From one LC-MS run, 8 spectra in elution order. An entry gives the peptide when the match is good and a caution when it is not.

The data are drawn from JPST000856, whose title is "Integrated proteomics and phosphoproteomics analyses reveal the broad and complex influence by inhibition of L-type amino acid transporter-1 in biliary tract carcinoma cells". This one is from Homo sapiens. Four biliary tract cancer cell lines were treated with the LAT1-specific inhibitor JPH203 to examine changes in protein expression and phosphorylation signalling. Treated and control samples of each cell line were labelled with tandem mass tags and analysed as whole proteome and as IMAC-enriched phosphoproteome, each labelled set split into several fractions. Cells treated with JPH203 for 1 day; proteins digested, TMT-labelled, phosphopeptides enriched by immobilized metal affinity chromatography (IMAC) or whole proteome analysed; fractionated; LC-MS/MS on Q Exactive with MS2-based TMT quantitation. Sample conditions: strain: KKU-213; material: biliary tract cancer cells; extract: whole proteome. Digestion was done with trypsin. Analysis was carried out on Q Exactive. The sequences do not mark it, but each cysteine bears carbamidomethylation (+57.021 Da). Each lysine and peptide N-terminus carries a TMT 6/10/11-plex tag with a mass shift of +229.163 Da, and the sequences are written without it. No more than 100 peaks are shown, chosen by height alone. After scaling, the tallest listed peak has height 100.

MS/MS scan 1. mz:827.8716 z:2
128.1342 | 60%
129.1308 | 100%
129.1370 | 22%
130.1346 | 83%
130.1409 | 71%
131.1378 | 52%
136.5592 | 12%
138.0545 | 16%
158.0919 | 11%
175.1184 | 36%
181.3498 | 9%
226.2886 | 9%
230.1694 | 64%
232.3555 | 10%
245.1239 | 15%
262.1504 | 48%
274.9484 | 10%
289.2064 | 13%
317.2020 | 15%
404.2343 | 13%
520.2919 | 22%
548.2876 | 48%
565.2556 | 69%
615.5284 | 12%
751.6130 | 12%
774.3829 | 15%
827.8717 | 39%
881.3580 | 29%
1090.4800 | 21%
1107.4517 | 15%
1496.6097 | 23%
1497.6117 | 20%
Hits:
1) SSGSPEGGSDSSESR [99%]
Annotation:
ion	m/z
reporter ion	128.13
reporter ion	129.13
reporter ion	129.14
reporter ion	130.13
reporter ion	130.14
reporter ion	131.14
y1-NH3	158.09
y1	175.12
tag ion	230.17
y2-NH3	245.12
y2	262.15
a1	289.21
b1	317.20
b2	404.23
a4	520.29
b4	548.29
y5	565.26
b6	774.38
prec++	827.87
y9	881.36
b10	1090.48
y11	1107.45

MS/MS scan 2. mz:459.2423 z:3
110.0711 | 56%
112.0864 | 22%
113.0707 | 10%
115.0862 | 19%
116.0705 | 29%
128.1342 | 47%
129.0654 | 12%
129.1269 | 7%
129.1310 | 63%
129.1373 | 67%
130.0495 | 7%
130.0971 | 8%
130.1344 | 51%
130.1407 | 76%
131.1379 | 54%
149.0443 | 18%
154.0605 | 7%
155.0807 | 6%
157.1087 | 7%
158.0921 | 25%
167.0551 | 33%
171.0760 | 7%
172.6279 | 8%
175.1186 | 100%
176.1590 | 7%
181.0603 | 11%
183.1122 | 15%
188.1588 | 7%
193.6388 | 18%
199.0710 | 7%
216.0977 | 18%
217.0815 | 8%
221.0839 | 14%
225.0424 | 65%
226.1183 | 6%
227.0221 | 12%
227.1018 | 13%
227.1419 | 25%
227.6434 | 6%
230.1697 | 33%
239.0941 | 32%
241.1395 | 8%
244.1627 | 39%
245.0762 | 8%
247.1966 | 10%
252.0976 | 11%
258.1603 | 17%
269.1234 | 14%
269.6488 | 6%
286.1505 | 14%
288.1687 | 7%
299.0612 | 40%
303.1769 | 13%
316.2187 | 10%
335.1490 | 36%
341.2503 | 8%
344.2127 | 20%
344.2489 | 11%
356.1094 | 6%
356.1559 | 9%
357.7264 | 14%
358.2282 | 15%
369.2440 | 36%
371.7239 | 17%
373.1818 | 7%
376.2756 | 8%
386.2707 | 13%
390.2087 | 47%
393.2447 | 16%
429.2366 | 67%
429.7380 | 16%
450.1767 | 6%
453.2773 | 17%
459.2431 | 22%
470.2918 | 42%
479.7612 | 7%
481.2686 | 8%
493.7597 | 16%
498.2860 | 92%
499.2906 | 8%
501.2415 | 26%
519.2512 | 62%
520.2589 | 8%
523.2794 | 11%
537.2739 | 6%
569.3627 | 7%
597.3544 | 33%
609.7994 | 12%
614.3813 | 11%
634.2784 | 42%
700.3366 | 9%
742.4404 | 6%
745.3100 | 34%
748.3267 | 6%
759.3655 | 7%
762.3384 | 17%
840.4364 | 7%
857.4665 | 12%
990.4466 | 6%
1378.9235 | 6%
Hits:
1) RQ[Deamidated]VQDESQR [99%]
Annotation:
ion	m/z
imm(R-NH3)	112.09
reporter ion	128.13
reporter ion	129.13
reporter ion	129.13
reporter ion	129.14
reporter ion	130.13
reporter ion	130.14
reporter ion	131.14
y1-H2O	157.11
y1-NH3	158.09
y1	175.12
b1++	193.64
ES-H2O internal	199.07
SQ internal	216.10
ES internal	217.08
tag ion	230.17
DE internal	245.08
b2++	258.16
y2-NH3	286.15
y2	303.18
b4++	371.72
y3-NH3	373.18
b1	386.27
y3	390.21
b5++	429.24
b5++ isotope	429.74
prec+++	459.24
b6++	493.76
b2-NH3	498.29
b2-NH3 isotope	499.29
y4-H2O	501.24
y4	519.25
y4 isotope	520.26
b7++	537.27
b3-NH3	597.35
b3	614.38
y5	634.28
b4	742.44
y6-NH3	745.31
y6	762.34
b5-NH3	840.44
b5	857.47
y8	990.45

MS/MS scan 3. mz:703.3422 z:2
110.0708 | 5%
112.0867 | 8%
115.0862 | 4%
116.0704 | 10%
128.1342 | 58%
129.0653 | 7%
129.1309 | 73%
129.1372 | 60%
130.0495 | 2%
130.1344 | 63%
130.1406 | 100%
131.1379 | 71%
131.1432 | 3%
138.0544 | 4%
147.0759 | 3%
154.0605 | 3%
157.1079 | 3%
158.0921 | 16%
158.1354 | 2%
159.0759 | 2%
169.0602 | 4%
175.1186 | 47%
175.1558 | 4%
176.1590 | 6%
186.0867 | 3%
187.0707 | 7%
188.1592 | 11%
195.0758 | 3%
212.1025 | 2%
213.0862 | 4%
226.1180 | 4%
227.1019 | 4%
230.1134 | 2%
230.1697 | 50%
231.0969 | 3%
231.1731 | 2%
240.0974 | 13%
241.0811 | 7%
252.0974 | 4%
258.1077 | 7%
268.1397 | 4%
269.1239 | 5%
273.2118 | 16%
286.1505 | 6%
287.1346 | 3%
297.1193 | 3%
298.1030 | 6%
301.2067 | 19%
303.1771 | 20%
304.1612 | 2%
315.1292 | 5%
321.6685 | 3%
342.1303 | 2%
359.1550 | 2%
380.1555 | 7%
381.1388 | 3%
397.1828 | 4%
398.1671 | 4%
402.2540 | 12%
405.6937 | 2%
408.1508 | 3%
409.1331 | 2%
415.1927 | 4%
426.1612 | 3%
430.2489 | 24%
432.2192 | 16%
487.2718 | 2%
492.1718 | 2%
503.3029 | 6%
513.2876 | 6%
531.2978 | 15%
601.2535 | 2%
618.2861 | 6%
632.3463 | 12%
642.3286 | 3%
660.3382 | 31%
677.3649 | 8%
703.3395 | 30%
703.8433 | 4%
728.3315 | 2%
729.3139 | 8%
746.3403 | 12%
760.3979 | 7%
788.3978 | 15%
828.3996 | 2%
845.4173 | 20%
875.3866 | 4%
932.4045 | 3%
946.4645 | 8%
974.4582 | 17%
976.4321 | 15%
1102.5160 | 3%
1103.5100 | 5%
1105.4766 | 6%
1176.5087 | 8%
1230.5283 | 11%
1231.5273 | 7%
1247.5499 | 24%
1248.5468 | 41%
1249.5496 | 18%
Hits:
1) AETEQGEQQ[Deamidated]R [80%]
2) AETEQGEQ[Deamidated]QR [15%]
The site of the modification is ambiguous.
Annotation, taking the likeliest candidate:
ion	m/z
imm(R-NH3)	112.09
reporter ion	128.13
reporter ion	129.13
reporter ion	129.14
reporter ion	130.13
reporter ion	130.14
reporter ion	131.14
reporter ion	131.14
y1-H2O	157.11
y1-NH3	158.09
GE-CO internal	159.08
GE-H2O internal	169.06
y1	175.12
QG internal	186.09
GE internal	187.07
ET-H2O internal	213.09
EQ-CO internal	230.11
tag ion	230.17
ET internal	231.10
tag ion isotope	231.17
EQ-H2O internal	240.10
EQ internal	258.11
a1	273.21
y2-H2O	286.15
y2-NH3	287.13
EQG-H2O internal	297.12
b1	301.21
y2	304.16
EQG internal	315.13
TEQ internal	359.16
a2	402.25
y3-NH3	415.19
b2	430.25
y3	432.22
a3	503.30
b3-H2O	513.29
b3	531.30
y5-NH3	601.25
y5	618.29
a4	632.35
b4-H2O	642.33
b4	660.34
prec++	703.34
prec++ isotope	703.84
y6-H2O	728.33
y6-NH3	729.31
y6	746.34
a5	760.40
b5	788.40
b6-NH3	828.40
b6	845.42
y7	875.39
a7	946.46
b7	974.46
y8	976.43
b8	1102.52
y9	1105.48

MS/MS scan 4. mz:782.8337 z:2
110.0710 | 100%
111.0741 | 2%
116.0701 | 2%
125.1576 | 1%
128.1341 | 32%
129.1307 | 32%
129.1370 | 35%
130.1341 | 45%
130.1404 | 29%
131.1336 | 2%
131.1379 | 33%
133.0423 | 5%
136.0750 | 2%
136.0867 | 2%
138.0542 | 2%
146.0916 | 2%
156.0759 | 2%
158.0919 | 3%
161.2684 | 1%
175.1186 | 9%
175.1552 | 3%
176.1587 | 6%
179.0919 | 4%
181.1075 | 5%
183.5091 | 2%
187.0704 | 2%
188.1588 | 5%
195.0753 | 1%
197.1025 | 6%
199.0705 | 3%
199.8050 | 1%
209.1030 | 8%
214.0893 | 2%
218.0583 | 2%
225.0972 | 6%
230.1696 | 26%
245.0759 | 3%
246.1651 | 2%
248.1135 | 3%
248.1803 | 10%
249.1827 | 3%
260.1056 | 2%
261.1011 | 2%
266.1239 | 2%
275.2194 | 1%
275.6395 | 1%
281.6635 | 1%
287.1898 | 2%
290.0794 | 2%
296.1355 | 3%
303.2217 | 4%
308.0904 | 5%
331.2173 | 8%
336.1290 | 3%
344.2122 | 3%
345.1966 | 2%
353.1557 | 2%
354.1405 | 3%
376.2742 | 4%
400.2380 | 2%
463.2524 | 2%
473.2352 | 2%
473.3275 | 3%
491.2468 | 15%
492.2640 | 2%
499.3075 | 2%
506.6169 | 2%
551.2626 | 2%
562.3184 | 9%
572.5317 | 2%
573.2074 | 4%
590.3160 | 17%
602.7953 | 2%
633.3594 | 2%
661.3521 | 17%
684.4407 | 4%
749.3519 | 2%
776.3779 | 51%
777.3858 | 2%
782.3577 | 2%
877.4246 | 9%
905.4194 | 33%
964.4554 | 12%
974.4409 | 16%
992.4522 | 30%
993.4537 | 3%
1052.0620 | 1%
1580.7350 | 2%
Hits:
1) TCVADESHAGCE [99%]
Annotation:
ion	m/z
imm(H)	110.07
imm(H) isotope	111.07
reporter ion	128.13
reporter ion	129.13
reporter ion	129.14
reporter ion	130.13
reporter ion	130.14
reporter ion	131.13
reporter ion	131.14
imm(C(cam))	133.04
HA-CO internal	181.11
AD internal	187.07
SH-CO internal	197.10
HA internal	209.10
GC internal	218.06
SH internal	225.10
tag ion	230.17
DE internal	245.08
CV internal	260.11
HAG internal	266.12
y2-H2O	290.08
SHA internal	296.14
a1	303.22
y2	308.09
b1	331.22
ESH-H2O internal	336.13
SHAG internal	353.16
ESH internal	354.14
a2	463.25
b2-H2O	473.24
b2	491.25
a3	562.32
y5	573.21
b3	590.32
a4	633.36
b4	661.35
b5	776.38
b5 isotope	777.39
a6	877.42
b6	905.42
a7	964.46
b7-H2O	974.44
b7	992.45
b7 isotope	993.45

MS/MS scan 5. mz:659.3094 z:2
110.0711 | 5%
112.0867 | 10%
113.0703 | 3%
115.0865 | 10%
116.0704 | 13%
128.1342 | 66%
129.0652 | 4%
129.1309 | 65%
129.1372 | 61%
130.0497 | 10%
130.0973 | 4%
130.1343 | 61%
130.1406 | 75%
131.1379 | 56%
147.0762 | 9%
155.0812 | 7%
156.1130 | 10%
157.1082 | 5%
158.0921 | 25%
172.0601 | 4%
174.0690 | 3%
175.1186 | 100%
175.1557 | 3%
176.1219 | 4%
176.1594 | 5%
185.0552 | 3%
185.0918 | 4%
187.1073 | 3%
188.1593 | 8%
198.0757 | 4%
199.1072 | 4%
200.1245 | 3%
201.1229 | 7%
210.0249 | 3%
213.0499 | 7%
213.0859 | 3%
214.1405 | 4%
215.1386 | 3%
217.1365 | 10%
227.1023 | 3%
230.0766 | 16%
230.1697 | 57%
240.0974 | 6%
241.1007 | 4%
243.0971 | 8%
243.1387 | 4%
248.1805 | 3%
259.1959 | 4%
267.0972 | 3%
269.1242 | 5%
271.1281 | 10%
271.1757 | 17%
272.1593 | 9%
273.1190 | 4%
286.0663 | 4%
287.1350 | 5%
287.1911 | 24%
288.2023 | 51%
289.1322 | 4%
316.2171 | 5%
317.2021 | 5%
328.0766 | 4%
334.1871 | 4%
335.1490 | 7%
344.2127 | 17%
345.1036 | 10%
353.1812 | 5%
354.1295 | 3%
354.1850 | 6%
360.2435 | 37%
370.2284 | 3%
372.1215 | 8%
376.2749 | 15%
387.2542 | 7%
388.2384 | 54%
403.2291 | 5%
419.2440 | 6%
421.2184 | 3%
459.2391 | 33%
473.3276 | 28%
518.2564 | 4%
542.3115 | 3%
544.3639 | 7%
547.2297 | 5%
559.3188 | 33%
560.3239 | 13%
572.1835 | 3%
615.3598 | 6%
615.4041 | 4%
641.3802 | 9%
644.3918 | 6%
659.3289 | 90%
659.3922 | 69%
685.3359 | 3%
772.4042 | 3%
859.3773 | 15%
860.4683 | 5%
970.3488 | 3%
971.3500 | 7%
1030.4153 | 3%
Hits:
1) GGDPEDN[Deamidated]DIR [99%]
Annotation:
ion	m/z
imm(R-NH3)	112.09
reporter ion	128.13
reporter ion	129.13
reporter ion	129.14
reporter ion	130.13
reporter ion	130.14
reporter ion	131.14
y1-H2O	157.11
y1-NH3	158.09
y1	175.12
y1 isotope	176.12
tag ion	230.17
a1	259.20
y2-NH3	271.18
b1	287.19
y2	288.20
a2	316.22
b2	344.21
y3	403.23
b3	459.24
y4	518.26
PEDN[Deamidated]D internal	572.18
b5	685.34
y7	859.38
b8	1030.42

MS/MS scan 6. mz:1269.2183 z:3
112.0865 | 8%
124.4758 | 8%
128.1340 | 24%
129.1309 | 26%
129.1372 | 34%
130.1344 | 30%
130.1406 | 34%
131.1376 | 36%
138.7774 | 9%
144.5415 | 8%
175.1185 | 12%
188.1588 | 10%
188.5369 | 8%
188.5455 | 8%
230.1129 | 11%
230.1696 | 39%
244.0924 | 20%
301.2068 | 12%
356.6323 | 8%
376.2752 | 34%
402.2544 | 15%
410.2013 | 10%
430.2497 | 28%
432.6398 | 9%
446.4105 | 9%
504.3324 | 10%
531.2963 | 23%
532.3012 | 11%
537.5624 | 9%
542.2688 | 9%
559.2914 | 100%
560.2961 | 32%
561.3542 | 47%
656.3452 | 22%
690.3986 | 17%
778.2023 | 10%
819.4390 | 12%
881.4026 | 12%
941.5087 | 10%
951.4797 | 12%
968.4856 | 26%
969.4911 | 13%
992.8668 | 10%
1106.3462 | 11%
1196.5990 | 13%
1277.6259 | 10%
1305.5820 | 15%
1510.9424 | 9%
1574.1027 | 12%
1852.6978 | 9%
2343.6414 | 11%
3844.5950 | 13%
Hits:
1) AEEPPSQLDQDTQVQDM[Oxidation]DEGS[Phospho]DDEEEGQK at M+2 [50%]
2) AEEPPSQLDQDT[Phospho]QVQDM[Oxidation]DEGSDDEEEGQK at M+2 [40%]
3) something else [10%]
The site of the modification is ambiguous.
Annotation, taking the likeliest candidate:
ion	m/z
reporter ion	128.13
reporter ion	129.13
reporter ion	129.14
reporter ion	130.13
reporter ion	130.14
reporter ion	131.14
TQ internal	230.11
tag ion	230.17
DQ internal	244.09
b1	301.21
y1	376.28
a2	402.25
PPSQ internal	410.20
b2	430.25
y2	504.33
a3	531.30
a3 isotope	532.30
b3	559.29
b3 isotope	560.30
y3	561.35
b4	656.35
y4	690.40
y5	819.44
b7	968.49
b7 isotope	969.49
b9	1196.60

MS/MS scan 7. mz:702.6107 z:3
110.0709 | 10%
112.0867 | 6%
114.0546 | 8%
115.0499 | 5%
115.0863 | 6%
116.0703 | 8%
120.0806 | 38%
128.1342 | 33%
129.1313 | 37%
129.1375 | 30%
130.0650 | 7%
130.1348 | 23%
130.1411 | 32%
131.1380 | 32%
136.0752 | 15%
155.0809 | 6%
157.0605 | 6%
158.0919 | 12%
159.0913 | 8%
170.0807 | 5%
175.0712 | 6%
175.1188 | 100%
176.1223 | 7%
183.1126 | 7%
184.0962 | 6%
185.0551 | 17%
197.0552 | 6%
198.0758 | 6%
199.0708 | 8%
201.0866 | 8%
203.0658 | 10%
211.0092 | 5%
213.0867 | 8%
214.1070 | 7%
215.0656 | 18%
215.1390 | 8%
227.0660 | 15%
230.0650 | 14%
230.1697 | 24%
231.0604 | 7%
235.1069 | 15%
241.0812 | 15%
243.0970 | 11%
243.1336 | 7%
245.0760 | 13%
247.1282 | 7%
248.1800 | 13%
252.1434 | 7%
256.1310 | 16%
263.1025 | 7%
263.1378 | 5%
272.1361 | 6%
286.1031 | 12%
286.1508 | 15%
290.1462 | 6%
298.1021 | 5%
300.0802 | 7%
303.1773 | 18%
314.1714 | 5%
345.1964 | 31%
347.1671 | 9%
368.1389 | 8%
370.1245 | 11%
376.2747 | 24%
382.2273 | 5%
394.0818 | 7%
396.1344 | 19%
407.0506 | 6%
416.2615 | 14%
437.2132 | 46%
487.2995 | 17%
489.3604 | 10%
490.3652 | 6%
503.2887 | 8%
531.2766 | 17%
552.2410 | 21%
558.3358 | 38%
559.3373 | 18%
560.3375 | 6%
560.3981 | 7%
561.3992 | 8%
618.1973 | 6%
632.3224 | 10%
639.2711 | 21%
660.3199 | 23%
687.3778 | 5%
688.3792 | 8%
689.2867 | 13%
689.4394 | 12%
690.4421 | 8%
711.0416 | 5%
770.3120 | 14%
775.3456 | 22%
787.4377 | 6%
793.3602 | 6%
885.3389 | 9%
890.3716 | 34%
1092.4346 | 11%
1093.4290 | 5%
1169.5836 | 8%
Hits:
1) DWEDDSDEDMSN[Deamidated]FDR [99%]
Annotation:
ion	m/z
imm(R-NH3)	112.09
imm(F)	120.08
reporter ion	128.13
reporter ion	129.13
reporter ion	129.14
reporter ion	130.13
reporter ion	130.14
reporter ion	131.14
y1-NH3	158.09
imm(W)	159.09
y1	175.12
y1 isotope	176.12
tag ion	230.17
y2-H2O	272.14
y2	290.15
b1	345.20
y3	437.21
b2	531.28
y4	552.24
a3	632.32
y5	639.27
b3	660.32
y6	770.31
b4	775.35
y7	885.34
b5	890.37
b7	1092.43
b7 isotope	1093.43

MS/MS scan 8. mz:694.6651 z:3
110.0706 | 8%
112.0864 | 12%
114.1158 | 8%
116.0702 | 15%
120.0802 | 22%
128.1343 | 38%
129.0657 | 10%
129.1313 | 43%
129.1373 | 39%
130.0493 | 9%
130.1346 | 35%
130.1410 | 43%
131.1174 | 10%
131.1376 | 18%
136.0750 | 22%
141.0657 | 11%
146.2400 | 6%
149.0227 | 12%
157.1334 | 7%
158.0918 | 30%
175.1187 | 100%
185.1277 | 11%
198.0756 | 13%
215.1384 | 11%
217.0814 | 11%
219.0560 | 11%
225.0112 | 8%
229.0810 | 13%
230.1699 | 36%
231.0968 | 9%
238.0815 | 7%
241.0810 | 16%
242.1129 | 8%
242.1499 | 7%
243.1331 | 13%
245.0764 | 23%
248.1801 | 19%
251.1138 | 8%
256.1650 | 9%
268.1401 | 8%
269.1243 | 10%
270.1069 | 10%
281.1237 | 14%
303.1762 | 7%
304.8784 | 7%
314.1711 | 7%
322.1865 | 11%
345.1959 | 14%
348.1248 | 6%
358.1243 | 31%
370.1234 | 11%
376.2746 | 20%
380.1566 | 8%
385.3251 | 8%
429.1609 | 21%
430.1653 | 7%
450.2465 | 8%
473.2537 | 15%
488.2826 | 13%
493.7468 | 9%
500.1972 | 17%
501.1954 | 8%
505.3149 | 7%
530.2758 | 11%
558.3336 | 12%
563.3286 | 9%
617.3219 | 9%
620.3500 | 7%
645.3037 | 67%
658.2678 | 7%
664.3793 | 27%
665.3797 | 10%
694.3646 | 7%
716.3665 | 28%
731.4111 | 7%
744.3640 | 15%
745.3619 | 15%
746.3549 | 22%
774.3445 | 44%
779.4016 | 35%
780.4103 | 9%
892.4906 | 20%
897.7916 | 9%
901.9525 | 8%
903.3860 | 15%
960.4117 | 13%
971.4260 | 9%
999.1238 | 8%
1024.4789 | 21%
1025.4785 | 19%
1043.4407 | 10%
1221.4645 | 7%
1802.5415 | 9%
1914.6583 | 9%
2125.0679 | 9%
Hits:
1) N[Deamidated]QGDEEGTEIDTLQFR [99%]
Annotation:
ion	m/z
imm(R-NH3)	112.09
imm(F)	120.08
reporter ion	128.13
reporter ion	129.13
reporter ion	129.14
reporter ion	130.13
reporter ion	130.14
reporter ion	131.14
y1-NH3	158.09
y1	175.12
tag ion	230.17
y2	322.19
b1	345.20
y3	450.25
b2	473.25
b3	530.28
y4	563.33
b4	645.30
y5	664.38
y5 isotope	665.38
a5	746.35
b5	774.34
y6	779.40
y6 isotope	780.41
y7	892.49
b6	903.39
b7	960.41
b8-H2O	1043.44